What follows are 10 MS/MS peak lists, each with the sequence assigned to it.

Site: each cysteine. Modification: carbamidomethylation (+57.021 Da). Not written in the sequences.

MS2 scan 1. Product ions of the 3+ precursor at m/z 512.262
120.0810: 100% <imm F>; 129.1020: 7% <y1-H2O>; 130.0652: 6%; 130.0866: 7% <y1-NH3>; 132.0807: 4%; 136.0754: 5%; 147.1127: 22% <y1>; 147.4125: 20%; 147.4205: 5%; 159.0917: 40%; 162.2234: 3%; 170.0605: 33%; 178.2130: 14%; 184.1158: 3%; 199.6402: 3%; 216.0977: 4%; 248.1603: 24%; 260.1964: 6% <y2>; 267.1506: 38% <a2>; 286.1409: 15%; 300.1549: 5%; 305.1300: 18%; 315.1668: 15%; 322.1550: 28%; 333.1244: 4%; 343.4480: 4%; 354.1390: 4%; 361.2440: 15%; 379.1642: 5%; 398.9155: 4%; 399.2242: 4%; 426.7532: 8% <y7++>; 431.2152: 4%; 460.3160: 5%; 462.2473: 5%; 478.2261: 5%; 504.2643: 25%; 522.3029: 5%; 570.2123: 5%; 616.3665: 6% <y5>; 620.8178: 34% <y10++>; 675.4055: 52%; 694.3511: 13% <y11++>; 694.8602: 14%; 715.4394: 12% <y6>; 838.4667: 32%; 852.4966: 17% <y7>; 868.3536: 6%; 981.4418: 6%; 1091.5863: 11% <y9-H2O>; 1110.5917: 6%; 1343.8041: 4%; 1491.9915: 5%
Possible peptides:
1) FFMEQHVENILK, 0.99
Share of listed intensity explained: 38%; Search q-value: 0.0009; Order not fixed by the main ion series: M3-Q5, E8-I10

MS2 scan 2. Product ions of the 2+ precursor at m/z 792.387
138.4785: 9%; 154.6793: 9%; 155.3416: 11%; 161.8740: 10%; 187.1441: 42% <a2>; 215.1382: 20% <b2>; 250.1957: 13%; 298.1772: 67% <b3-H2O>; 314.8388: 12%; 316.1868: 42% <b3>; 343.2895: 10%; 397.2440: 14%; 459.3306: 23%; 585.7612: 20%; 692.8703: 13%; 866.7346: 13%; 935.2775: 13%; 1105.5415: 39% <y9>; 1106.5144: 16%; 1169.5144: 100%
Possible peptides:
1) LTTYYMGLTTYEK, 0.90
Share of listed intensity explained: 42%; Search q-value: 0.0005; Order not fixed by the main ion series: L1-T2, Y5-K13

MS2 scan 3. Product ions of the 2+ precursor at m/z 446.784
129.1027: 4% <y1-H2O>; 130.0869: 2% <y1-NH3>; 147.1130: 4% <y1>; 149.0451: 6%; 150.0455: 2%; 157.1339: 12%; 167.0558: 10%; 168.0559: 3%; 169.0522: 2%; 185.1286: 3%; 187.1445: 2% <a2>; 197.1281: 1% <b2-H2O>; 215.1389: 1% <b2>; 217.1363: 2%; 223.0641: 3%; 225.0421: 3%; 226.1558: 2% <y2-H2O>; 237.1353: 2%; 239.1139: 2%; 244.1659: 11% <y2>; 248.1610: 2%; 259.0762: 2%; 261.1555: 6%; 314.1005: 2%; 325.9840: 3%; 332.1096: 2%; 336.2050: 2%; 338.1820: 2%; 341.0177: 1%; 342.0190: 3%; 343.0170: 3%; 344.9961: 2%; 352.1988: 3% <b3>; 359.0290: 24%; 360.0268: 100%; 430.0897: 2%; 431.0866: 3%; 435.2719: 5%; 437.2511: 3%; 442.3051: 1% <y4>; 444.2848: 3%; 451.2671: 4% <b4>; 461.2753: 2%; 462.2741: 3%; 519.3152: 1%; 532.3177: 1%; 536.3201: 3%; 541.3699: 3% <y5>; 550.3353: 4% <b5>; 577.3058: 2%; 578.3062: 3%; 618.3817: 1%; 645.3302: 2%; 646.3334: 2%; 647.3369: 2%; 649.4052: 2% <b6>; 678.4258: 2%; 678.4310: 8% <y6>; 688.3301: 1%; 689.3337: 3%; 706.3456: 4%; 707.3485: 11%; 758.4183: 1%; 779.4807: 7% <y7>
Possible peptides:
1) ITHVVVPK, 0.99
Share of listed intensity explained: 19%; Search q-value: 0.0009; Order not fixed by the main ion series: none

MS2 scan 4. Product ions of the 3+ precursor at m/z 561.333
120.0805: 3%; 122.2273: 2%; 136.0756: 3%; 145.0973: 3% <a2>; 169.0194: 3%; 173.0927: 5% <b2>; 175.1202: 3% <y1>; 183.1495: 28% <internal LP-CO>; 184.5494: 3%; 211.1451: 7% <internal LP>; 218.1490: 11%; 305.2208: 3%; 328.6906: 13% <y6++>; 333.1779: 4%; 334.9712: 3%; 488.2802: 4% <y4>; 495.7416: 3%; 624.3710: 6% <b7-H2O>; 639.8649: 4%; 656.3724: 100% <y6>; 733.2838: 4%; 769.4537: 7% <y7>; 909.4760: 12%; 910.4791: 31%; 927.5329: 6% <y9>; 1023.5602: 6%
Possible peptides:
1) TALATLALSALPAEIAR, 0.90
Share of listed intensity explained: 66%; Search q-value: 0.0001; Order not fixed by the main ion series: T1-A2, L3-L8, S9-A10, P12-A13, E14-A16

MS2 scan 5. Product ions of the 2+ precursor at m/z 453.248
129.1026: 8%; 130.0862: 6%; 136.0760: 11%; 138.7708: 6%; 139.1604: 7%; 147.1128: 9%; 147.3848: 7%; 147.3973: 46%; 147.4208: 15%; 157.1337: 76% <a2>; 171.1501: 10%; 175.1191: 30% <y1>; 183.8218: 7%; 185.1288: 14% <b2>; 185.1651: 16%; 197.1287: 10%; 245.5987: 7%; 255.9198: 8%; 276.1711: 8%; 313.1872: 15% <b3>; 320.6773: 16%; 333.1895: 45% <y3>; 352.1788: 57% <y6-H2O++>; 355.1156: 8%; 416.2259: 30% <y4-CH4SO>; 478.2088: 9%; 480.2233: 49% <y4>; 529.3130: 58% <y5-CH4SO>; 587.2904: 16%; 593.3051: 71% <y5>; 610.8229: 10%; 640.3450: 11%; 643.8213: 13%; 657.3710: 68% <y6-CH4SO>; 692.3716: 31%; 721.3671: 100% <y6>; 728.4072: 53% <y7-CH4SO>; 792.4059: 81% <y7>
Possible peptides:
1) LAQLM[+15.9949]SAR, 0.99
Share of listed intensity explained: 72%; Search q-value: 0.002; Order not fixed by the main ion series: S6-A7

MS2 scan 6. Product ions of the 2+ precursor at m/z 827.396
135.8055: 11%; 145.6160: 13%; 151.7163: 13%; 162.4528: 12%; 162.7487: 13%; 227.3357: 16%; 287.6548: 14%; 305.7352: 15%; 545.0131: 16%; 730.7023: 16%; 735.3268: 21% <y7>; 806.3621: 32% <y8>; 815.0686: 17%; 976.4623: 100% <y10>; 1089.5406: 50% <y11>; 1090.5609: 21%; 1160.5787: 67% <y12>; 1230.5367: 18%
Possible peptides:
1) YGAAMALGIACAGTGNR, 0.90
Share of listed intensity explained: 58%; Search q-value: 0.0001; Order not fixed by the main ion series: Y1-M5, G8-I9, C11-R17

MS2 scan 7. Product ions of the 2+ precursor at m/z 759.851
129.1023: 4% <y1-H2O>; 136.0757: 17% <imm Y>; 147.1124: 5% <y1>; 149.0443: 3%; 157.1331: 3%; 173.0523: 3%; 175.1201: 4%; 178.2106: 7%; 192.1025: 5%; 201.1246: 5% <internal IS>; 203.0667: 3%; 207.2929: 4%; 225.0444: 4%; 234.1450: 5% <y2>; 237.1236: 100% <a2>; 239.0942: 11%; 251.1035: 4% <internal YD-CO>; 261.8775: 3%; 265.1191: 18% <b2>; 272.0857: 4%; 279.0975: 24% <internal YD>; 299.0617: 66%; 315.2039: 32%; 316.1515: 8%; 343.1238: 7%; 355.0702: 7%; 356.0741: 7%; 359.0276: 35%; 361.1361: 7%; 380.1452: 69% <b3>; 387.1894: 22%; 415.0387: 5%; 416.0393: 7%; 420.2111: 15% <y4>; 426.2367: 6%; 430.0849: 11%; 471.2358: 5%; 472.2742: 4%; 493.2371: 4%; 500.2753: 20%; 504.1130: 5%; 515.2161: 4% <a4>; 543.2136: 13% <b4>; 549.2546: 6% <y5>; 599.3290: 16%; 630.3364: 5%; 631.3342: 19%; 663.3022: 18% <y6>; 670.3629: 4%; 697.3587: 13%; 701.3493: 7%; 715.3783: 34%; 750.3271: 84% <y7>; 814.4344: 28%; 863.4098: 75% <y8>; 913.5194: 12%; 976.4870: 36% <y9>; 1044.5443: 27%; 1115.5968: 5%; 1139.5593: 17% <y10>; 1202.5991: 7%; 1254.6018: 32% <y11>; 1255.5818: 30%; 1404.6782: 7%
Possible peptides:
1) TYDYLISNEGESK, 0.99
Share of listed intensity explained: 51%; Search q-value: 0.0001; Order not fixed by the main ion series: T1-Y2, G10-E11

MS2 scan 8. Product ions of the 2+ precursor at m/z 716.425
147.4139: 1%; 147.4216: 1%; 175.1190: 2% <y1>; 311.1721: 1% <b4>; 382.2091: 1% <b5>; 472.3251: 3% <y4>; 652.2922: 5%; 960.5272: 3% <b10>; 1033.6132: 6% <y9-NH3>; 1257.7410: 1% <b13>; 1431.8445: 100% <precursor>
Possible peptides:
1) APAAAPPLRDALLR, 0.90
Share of listed intensity explained: 94%; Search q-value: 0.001; Order not fixed by the main ion series: A1-A4, P6-D10, A11-L13

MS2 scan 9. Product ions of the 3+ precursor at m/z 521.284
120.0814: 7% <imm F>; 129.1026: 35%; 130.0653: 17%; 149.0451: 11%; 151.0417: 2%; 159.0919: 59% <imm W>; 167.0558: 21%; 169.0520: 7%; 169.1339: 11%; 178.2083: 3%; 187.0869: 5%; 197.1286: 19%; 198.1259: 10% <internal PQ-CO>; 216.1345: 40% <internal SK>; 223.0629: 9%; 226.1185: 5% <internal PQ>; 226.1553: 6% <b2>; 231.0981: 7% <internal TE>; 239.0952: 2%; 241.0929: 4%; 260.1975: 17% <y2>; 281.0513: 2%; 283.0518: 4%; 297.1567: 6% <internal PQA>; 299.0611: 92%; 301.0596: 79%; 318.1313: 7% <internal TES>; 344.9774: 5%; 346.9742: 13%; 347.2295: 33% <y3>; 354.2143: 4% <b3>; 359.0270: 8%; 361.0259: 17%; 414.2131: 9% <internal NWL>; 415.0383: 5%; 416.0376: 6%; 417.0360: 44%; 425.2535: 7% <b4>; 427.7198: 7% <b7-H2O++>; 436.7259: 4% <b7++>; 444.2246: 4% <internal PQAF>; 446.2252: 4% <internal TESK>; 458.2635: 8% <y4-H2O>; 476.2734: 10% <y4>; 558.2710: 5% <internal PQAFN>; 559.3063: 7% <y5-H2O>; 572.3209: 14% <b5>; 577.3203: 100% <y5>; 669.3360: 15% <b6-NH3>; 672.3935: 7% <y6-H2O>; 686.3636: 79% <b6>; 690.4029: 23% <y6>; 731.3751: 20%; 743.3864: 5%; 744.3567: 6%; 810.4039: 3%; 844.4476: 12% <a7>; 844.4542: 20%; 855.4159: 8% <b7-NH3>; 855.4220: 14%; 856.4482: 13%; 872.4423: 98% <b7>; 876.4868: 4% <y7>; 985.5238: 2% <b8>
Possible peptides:
1) KPQAFNWLTESKL, 0.99
Share of listed intensity explained: 55%; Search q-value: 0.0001; Order not fixed by the main ion series: K1-P2, K12-L13

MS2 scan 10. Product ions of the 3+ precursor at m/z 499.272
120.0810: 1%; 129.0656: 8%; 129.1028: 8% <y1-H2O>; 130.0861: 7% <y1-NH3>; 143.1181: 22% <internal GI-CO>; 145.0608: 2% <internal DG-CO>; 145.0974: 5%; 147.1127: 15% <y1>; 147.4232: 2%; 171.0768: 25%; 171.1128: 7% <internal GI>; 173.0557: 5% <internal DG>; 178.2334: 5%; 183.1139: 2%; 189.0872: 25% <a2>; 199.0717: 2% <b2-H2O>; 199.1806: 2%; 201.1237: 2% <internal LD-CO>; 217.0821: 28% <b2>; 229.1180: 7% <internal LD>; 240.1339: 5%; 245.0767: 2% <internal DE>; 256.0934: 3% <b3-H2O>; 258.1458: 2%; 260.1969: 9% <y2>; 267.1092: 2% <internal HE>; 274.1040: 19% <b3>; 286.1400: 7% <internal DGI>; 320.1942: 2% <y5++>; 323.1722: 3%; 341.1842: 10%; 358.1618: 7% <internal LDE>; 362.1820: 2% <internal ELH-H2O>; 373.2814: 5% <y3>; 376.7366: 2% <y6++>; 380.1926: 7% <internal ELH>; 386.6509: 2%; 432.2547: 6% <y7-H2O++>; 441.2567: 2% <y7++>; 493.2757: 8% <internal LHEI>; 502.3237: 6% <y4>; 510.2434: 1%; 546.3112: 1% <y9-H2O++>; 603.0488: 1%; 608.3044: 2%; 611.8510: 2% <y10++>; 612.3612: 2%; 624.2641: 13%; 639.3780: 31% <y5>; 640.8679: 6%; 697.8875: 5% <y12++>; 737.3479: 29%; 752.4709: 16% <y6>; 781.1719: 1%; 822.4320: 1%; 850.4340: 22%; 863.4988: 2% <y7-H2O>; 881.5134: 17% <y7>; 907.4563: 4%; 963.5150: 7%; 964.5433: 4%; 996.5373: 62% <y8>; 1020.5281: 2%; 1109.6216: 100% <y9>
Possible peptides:
1) TDGILDELHEILK, 0.99
Share of listed intensity explained: 73%; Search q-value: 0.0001; Order not fixed by the main ion series: none

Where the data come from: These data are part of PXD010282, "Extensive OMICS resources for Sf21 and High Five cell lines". The study's record names Spodoptera frugiperda and Trichoplusia ni. Proteins were cut into peptides with trypsin. Fragment m/z values are singly charged equivalents where a charge could be assigned, and as recorded otherwise.